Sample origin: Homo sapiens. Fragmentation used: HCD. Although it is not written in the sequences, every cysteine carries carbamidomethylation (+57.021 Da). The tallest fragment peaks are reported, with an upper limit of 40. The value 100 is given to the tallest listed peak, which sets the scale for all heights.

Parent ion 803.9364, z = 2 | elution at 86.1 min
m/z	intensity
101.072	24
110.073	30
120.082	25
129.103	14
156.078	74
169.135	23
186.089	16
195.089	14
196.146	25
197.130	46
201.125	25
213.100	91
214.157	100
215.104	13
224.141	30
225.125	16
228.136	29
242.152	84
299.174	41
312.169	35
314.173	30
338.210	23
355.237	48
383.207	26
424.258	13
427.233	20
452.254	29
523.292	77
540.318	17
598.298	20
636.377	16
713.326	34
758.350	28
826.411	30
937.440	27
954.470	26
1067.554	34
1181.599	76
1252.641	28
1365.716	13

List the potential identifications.
QLINALQIN[+0.9840]NTAVGH [98%]

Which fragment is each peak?
y1 156.078, y2 213.100, y3 312.169, y4 383.207, y6 598.298, y7 713.326, y8 826.411, y9 954.470, y10 1067.554, y12 1252.641, y13 1365.716, b2 242.152, b3 355.237, b5 540.318, y2-H2O 195.089, y9-NH3 937.440, b2-H2O 224.141, b2-NH3 225.125, b3-NH3 338.210, b4-NH3 452.254, b5-NH3 523.292, b6-NH3 636.377, a1 101.072, a2 214.157, NA internal 186.089, IN internal 228.136, INA internal 299.174, NALQ internal 427.233, imm H 110.073